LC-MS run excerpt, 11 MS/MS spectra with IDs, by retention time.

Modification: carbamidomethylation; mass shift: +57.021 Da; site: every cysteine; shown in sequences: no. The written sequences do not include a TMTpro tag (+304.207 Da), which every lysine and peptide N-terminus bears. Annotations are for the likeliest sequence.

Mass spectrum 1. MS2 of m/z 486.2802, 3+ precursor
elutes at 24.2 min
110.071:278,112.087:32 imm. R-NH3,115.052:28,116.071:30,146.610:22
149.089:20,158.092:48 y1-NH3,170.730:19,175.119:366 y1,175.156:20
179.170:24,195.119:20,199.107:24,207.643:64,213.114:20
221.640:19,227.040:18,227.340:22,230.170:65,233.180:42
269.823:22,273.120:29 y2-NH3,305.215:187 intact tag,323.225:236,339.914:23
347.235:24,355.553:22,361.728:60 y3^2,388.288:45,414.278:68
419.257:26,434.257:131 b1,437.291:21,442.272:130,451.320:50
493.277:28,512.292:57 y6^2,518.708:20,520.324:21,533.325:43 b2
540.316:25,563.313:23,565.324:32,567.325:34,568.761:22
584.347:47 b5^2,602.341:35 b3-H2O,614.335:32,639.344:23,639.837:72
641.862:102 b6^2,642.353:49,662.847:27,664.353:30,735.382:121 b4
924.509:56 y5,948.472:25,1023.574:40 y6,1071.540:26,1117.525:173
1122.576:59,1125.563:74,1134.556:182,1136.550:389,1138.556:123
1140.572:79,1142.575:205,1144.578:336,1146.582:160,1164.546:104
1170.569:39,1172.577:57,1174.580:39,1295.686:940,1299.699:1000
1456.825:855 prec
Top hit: EVSDKDR 0.90
Mods: only the fixed ones | Mass error: +0.6 ppm | Intensity explained: 27% | Order not shown by the fragments: S3-D4

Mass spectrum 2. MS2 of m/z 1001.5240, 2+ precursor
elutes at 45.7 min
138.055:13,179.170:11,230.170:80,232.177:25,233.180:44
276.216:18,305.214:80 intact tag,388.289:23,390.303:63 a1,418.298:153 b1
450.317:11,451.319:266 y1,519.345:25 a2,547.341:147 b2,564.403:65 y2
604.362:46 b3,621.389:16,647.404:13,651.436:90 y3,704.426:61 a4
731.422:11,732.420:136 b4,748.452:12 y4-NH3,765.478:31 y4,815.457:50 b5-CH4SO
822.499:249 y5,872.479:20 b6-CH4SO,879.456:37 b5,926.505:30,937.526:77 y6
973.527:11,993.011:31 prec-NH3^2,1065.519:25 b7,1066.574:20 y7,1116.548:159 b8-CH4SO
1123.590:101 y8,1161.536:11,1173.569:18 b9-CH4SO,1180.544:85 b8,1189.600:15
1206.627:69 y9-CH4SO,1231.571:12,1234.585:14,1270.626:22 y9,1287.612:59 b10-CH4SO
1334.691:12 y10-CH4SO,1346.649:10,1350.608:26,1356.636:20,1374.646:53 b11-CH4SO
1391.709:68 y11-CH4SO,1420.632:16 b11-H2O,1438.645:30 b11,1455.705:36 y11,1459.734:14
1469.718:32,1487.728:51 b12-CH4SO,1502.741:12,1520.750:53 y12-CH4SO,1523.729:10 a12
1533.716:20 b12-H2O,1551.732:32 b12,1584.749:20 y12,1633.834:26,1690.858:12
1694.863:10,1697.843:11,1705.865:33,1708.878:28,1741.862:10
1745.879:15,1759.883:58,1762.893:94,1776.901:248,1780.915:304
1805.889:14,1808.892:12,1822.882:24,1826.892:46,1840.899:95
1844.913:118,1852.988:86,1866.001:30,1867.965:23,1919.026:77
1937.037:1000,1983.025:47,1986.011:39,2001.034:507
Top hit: LEGQM[Oxidation]GEDGNSIK 0.99
Mods: oxidation on M5 | Mass error: +0.0 ppm | Intensity explained: 43% | Protein match: Neural cell adhesion molecule 1 (Ncam1, P13596) | Order not shown by the fragments: none

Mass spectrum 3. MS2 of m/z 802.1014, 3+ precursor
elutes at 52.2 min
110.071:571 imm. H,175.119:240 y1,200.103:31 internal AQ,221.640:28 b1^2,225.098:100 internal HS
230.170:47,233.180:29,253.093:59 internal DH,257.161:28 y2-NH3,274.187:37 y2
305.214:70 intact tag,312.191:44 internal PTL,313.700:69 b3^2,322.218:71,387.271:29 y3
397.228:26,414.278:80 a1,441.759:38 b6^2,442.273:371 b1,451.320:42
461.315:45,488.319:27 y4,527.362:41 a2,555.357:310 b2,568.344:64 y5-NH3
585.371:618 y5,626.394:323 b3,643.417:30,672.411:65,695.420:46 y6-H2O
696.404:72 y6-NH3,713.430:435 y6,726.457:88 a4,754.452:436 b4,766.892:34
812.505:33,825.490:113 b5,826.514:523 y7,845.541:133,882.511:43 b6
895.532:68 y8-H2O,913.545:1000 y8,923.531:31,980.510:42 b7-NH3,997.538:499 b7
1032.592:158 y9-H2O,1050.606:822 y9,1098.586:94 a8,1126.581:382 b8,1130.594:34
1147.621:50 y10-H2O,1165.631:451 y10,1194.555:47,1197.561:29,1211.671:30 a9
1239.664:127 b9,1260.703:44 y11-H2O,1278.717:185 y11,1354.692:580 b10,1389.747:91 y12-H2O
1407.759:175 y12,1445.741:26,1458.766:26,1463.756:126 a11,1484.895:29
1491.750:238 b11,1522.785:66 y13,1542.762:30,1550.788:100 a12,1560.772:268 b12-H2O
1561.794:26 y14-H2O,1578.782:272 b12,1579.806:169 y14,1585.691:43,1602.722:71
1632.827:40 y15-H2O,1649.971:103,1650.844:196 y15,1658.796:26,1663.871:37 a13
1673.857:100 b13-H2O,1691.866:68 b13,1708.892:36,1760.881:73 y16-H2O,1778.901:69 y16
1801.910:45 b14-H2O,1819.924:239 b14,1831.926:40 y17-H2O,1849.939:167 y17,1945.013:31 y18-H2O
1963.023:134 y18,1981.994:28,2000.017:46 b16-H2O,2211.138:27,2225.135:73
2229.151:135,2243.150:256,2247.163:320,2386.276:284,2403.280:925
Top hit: HLAQAGDELDHSIQPTLVR 0.99
Mods: only the fixed ones | Mass error: -0.3 ppm | Intensity explained: 80% | Protein match: BH3-interacting domain death agonist (Bid, Q9JLT6) | Order not shown by the fragments: none

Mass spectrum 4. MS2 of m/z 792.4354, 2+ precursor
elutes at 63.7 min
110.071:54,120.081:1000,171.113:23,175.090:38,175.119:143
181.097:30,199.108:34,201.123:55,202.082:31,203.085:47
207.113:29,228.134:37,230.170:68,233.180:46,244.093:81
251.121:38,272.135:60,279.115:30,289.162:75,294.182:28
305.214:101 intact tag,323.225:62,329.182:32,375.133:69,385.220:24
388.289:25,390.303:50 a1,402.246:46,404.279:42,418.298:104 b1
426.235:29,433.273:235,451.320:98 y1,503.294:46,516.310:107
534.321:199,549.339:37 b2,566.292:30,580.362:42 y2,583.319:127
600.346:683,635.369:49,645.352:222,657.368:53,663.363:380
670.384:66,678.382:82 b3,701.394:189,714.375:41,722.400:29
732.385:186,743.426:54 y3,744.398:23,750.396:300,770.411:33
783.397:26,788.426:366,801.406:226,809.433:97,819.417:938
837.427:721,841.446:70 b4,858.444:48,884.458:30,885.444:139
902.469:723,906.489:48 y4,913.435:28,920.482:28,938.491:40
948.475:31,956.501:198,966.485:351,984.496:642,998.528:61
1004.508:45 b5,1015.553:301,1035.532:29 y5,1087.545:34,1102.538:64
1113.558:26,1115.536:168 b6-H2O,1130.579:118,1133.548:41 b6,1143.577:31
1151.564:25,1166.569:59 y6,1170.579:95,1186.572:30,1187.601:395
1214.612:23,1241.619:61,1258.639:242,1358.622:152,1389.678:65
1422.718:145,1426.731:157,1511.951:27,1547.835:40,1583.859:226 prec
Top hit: IMEYYEK 0.90
Mods: only the fixed ones | Mass error: +0.0 ppm | Intensity explained: 9% | Protein match: V-type proton ATPase subunit E 1 (Atp6v1e1, Q6PCU2) | Order not shown by the fragments: none
Further peaks fit a co-eluting peptide: QTESSFMAGDINSTPTLNR, 3+, precursor 791.73. Ions: 175.119 is y1 | 289.162 is y2 | 402.246 is y3 | 503.294 is y4 | 534.321 is b2 | 600.346 is y5 | 663.363 is b3 | 701.394 is y6 | 750.396 is b4 | 788.426 is y7 | 837.427 is b5 | 902.469 is y8 | 984.496 is b6 | 1015.553 is y9 | 1130.579 is y10 | 1186.572 is b8 | 1187.601 is y11 | 1258.639 is y12 | 1358.622 is b10 | 1389.678 is y13

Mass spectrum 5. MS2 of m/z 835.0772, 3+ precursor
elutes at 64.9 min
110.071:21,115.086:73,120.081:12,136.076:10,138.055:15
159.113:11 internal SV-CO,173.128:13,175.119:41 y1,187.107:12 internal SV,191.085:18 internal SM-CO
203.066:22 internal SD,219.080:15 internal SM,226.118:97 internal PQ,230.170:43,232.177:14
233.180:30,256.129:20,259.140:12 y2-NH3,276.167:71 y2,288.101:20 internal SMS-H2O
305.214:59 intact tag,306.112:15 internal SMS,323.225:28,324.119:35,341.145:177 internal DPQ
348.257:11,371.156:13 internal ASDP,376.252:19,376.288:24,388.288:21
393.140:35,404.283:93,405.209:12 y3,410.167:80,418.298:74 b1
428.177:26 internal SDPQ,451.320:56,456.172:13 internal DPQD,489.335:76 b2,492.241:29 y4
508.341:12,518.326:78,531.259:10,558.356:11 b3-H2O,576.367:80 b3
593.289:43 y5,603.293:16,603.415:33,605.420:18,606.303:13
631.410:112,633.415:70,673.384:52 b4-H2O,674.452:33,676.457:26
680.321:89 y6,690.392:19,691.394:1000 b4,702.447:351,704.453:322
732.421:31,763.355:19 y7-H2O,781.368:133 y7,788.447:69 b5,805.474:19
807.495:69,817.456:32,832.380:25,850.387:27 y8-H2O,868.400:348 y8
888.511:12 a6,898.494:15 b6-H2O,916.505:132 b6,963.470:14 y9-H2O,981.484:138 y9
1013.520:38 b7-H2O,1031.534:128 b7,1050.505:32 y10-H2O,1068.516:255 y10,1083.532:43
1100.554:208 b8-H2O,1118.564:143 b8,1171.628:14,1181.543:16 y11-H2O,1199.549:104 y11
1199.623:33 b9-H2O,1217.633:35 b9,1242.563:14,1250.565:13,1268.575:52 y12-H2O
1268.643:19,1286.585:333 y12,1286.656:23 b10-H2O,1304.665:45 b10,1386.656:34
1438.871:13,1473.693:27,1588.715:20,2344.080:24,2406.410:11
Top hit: LASDPQDSVSMSLSTSTSETR 0.99
Mods: only the fixed ones | Mass error: +0.7 ppm | Intensity explained: 67% | Protein match: Mitotic spindle organizing protein 2B (Mzt2b, A0ABK0M5Y9) | Order not shown by the fragments: none

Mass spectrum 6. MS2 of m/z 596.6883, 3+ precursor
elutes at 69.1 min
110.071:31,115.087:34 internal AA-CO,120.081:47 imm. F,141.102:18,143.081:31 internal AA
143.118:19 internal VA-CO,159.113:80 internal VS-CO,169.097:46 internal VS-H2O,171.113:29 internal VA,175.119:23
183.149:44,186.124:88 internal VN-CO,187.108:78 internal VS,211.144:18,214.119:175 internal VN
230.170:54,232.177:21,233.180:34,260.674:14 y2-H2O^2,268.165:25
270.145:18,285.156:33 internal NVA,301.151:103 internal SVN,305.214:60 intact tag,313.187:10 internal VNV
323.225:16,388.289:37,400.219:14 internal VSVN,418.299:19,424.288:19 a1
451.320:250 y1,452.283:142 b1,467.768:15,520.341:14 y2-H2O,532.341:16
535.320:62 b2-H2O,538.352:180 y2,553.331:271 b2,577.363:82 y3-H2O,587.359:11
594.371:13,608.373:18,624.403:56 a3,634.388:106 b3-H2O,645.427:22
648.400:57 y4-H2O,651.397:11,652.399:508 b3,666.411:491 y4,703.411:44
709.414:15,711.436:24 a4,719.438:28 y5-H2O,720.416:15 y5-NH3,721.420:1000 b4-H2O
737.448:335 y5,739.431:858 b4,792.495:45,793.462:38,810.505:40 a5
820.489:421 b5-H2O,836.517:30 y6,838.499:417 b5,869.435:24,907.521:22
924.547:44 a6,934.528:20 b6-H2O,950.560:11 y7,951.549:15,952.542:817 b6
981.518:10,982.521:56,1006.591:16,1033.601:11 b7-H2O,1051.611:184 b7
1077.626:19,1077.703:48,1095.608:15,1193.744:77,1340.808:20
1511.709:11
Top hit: FTVSVNVAAGSK 0.99
Mods: only the fixed ones | Mass error: -0.4 ppm | Intensity explained: 89% | Protein match: Inter-alpha-trypsin inhibitor heavy chain H3 (Itih3, Q63416) | Order not shown by the fragments: A9-G10

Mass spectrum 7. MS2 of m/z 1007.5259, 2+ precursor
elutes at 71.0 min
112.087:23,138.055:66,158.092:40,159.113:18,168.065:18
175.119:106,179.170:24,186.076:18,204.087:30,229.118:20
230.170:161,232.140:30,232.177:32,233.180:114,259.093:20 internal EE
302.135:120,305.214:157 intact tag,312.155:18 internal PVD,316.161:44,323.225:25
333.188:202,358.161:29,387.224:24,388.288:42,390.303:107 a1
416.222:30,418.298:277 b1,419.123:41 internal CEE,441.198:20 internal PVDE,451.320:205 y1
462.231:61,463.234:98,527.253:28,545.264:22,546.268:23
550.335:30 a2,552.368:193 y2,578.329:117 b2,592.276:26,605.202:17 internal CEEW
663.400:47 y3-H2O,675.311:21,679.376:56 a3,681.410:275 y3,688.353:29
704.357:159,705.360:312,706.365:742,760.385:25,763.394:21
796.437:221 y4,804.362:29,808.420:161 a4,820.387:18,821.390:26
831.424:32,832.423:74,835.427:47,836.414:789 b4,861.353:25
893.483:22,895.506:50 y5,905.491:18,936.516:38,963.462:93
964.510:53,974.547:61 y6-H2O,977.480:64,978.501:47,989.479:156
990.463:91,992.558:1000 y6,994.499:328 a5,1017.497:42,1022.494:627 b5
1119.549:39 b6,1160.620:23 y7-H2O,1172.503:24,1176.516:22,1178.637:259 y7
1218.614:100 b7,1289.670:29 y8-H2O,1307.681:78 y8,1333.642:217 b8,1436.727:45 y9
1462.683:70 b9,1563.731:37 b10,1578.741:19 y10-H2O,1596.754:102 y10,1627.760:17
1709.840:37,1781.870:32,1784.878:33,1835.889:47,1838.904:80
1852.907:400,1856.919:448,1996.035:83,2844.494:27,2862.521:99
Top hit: LCEEWPVDETK 0.99
Mods: only the fixed ones | Mass error: -0.1 ppm | Intensity explained: 54% | Order not shown by the fragments: none

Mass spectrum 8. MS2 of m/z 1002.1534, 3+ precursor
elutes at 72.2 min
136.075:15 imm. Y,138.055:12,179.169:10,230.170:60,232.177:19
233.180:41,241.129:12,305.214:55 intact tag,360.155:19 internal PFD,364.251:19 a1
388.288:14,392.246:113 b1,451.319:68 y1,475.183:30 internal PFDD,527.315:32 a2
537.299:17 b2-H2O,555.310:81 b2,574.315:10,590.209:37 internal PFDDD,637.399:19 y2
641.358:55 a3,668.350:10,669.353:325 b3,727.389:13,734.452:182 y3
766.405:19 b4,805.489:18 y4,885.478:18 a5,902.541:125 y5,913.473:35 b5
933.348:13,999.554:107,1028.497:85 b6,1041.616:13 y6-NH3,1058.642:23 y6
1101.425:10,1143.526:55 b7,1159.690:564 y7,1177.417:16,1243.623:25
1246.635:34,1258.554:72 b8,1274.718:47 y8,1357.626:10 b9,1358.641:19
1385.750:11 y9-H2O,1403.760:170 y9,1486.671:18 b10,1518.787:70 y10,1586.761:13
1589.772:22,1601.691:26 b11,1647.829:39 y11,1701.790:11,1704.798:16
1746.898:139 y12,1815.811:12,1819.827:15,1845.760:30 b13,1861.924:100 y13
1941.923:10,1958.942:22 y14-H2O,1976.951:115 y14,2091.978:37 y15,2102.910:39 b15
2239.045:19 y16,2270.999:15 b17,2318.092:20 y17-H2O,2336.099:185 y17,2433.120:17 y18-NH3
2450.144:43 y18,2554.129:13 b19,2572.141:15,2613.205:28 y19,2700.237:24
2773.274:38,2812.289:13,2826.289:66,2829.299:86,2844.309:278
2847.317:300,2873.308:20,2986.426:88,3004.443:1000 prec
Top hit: SYNPFDDDVEDEDTRPAPWK 0.99
Mods: only the fixed ones | Mass error: +0.0 ppm | Intensity explained: 75% | Protein match: Synaptosomal-associated protein 29 (Snap29, Q9Z2P6) | Order not shown by the fragments: none

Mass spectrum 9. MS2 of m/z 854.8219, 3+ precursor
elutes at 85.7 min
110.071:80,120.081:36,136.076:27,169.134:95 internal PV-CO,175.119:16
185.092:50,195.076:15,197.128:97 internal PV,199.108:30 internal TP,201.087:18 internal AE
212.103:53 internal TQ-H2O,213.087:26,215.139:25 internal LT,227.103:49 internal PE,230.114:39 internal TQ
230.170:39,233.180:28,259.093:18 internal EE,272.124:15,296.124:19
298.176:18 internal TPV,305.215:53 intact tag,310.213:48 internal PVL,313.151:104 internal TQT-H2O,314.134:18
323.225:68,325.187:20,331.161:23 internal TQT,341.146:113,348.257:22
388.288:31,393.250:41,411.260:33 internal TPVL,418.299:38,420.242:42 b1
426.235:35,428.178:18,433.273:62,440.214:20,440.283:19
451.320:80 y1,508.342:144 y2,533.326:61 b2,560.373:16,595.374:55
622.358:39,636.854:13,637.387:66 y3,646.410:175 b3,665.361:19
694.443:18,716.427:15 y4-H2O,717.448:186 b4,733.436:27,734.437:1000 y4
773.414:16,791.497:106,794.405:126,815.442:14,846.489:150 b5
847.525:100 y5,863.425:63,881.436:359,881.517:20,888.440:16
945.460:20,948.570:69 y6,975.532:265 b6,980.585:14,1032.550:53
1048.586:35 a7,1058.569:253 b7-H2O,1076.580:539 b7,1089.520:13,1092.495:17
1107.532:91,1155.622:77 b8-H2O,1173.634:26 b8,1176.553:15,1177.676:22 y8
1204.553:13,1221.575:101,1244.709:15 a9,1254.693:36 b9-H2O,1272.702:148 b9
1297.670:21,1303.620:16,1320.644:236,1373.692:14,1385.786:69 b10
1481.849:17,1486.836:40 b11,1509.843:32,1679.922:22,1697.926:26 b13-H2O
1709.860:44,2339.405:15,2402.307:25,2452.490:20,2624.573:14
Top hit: DIIAEETPVLTQTLPEGK 0.99
Mods: only the fixed ones | Mass error: -0.4 ppm | Intensity explained: 63% | Protein match: A-kinase anchor protein 12 (Akap12, Q5QD51) | Order not shown by the fragments: none

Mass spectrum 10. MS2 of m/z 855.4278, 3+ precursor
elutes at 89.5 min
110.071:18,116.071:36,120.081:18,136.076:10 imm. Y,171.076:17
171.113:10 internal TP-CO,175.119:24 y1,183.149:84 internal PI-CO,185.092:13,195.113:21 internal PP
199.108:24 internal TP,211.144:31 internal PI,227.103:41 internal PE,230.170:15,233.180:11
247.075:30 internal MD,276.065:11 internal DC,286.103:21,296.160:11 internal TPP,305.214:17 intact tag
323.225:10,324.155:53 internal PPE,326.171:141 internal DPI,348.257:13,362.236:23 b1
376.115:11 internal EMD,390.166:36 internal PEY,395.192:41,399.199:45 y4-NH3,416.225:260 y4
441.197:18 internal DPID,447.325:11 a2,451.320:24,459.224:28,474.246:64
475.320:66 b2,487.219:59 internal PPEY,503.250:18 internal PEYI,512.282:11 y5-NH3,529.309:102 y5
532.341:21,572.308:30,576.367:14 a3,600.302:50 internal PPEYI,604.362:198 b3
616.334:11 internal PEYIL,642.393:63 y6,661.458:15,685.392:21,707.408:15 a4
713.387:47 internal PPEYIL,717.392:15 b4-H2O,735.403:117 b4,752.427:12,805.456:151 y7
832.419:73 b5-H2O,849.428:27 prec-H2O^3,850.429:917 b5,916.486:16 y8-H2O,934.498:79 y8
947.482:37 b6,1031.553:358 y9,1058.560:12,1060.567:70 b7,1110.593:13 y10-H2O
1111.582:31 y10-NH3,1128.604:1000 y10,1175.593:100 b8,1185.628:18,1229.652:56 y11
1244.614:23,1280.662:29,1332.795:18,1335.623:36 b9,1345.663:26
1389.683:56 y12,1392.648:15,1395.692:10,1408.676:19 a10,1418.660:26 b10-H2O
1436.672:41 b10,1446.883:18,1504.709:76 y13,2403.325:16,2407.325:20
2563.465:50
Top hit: GLEMDPIDCTPPEYILPGSR 0.99
Mods: only the fixed ones | Mass error: -0.3 ppm | Intensity explained: 88% | Order not shown by the fragments: P17-S19

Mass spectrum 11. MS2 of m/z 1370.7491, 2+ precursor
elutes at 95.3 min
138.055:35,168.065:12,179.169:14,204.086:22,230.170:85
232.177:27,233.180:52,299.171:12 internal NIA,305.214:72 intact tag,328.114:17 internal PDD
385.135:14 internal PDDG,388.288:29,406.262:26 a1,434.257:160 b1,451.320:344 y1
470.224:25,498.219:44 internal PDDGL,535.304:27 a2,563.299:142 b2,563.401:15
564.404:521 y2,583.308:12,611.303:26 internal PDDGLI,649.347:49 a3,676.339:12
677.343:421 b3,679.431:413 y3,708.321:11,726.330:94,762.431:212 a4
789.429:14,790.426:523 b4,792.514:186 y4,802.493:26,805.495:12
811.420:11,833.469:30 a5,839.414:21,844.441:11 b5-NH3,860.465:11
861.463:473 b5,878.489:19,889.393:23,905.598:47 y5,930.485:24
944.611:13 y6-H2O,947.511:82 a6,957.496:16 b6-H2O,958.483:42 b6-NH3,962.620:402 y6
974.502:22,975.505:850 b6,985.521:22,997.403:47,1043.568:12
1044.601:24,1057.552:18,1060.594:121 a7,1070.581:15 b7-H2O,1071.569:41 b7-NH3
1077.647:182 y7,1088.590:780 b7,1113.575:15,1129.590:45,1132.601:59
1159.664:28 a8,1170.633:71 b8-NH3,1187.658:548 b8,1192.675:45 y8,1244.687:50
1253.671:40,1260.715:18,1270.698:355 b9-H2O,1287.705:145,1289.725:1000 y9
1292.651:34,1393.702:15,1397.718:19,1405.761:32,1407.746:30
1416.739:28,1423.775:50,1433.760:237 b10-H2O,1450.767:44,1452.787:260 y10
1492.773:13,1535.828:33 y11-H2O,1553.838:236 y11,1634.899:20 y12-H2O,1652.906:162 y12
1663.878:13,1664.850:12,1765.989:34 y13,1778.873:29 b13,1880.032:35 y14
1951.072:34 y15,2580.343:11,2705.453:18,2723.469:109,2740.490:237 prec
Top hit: EENIANIVTYPDDGLIDLK 0.99
Mods: only the fixed ones | Mass error: +0.3 ppm | Intensity explained: 86% | Order not shown by the fragments: none

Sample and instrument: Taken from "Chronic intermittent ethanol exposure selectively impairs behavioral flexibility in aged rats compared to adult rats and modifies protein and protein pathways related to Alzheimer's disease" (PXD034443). Species: Rattus norvegicus. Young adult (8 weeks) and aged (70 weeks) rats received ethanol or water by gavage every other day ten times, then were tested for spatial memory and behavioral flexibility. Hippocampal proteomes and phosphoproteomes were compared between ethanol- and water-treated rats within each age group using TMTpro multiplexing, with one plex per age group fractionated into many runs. The sample: material: hippocampus; time: aged (70 weeks old at start); tmt mix: ethanol gavage and water gavage rats; fraction: 18. Digestion: trypsin. Data were collected on Q Exactive HF.